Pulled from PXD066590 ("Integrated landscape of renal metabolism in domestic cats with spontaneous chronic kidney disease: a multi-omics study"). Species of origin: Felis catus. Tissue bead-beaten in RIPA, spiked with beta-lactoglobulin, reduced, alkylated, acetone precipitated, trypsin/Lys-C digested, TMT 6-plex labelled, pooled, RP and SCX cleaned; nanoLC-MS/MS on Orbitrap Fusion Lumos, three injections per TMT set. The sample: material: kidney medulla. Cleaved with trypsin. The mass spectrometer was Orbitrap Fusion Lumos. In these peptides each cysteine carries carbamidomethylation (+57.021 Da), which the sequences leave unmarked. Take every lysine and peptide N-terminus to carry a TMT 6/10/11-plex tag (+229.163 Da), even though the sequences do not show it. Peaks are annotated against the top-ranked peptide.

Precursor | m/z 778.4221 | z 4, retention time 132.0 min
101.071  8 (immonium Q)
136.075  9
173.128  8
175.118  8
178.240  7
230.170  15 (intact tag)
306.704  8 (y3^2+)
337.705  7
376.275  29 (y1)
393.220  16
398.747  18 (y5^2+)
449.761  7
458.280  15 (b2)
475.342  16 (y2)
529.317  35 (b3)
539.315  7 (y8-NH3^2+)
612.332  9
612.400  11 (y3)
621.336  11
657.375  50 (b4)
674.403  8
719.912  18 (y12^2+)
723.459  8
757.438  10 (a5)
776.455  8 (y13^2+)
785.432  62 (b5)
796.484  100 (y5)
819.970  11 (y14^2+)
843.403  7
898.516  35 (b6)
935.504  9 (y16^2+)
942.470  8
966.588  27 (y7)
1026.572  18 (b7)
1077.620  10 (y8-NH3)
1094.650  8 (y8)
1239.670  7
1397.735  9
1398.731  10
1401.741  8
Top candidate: DIAQQLQNTCASLGSSIQGLPSHVK (confidence 99%)
Modifications: only the fixed ones | Molecular formula: C127[13C]8H226N36[15N]2O43S | Monoisotopic mass: 3109.6596 Da | Precursor error: -0.1 ppm | Explained intensity: 78% | Cleavages seen: 16 of 24 | Protein: Perilipin (PLIN3, A0ABI8AS21) | Species: Felis catus